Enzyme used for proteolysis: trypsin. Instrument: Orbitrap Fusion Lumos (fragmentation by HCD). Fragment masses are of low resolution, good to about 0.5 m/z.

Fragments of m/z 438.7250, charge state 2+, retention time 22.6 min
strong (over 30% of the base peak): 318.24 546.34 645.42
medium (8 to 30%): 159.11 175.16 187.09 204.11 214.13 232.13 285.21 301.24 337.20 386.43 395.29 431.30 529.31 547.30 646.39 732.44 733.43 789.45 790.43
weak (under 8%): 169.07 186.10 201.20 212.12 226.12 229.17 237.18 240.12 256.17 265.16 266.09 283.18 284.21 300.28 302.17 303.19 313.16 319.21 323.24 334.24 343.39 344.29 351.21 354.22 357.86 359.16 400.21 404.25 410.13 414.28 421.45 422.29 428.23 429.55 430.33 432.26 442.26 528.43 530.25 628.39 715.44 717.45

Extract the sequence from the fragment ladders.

Given a precursor m/z of 438.7250 and a charge of 2+, the neutral mass equals 875.435 Da.

Take water plus a proton (19.018) as the start and read the y series from the C-terminus:
y ion 318.24: +299.22 = a gap that may be L/I + W (this step gives no order)
y ion 431.30: +113.06 = L/I
y ion 546.34: +115.04 = D
y ion 645.42: +99.08 = V
y ion 732.44: +87.02 = S
y ion 789.45: +57.01 = G
Beyond the last y ion, up to the whole peptide (MH+): 86.99 = S

These singly charged ions give only part of the sequence: SGSVDL{299.22}. Any L could be I.

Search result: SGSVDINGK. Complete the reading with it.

299.22 = NGK (calculated 299.159)
The peptide's calculated mass is 875.435 Da.

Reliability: confident, 99%
Ion assignments: y5 at 546.34, y6 at 645.42, y3 at 318.24, y5 M+1 at 547.30, y7 at 732.44, y4 at 431.30, a3 or y2 at 204.11, y8-H2O++ at 386.43, b3 at 232.13, y8 at 789.45, y6 M+1 at 646.39, y7 M+1 at 733.43, b3-H2O at 214.13, y2-NH3 at 187.09, y8++ at 395.29, y3-NH3 at 301.24, y5-NH3 at 529.31, y8 M+1 at 790.43, y4-NH3 at 414.28, y4 M+1 at 432.26, b4-H2O at 313.16, b5-H2O at 428.23, y7-NH3 at 715.44, y6-NH3 at 628.39, y5-NH3 M+1 at 530.25, y3-H2O at 300.28